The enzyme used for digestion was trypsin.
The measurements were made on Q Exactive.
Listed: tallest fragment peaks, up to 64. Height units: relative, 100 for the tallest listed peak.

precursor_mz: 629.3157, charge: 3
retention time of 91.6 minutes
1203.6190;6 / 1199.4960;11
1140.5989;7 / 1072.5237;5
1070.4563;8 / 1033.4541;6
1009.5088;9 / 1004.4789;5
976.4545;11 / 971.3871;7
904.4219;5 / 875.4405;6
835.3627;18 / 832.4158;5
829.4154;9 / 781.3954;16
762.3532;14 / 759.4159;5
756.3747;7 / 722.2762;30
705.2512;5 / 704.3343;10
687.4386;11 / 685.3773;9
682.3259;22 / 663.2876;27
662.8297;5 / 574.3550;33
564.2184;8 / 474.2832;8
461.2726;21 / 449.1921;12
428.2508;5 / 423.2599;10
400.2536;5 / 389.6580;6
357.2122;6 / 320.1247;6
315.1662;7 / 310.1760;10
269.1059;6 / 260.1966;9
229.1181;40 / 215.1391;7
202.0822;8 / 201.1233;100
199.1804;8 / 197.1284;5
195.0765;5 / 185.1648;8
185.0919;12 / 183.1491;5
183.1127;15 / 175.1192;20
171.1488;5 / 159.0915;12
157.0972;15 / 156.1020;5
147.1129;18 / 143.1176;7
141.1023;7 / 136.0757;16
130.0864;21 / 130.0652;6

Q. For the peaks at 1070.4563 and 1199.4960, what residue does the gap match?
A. The step is 129.0397; glutamate (E) has residue mass 129.0426 and matches it.

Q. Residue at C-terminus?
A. The residue is lysine (K).

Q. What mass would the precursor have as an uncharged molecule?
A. Neutral mass = 3 × (m/z − 1.00728) = 1884.925 Da.

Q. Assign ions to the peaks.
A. 147.11 (y1 +K), 260.20 (y2 +I), 461.27 (y4 +SN), 574.36 (y5 +I), 687.44 (y6 +I), 1203.62 (y11), 829.42 (y15²⁺), 229.12 (b2 +DL), 1070.46 (b10), 1199.50 (b11 +E), 130.09 (y1-NH3), 357.21 (y3-NH3), 310.18 (b3-H2O), 704.33 (b13-H2O²⁺), 201.12 (a2), 202.08 (int. SN), 269.11 (int. MH), 315.17 (int. ISN), 428.25 (int. IISN)

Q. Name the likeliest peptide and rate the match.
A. DLVSMHTDGNEIISNIK (almost certain, 99%)

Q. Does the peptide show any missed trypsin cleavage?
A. None present.

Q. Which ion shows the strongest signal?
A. At m/z 201.1233 the ion is a2, which denotes the first 2 residues (DL), charge 1+, minus CO.

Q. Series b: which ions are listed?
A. b2, b10 and b11.

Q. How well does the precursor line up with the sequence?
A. The theoretical value, m/z 629.3157, yields a relative error of +0.1 ppm.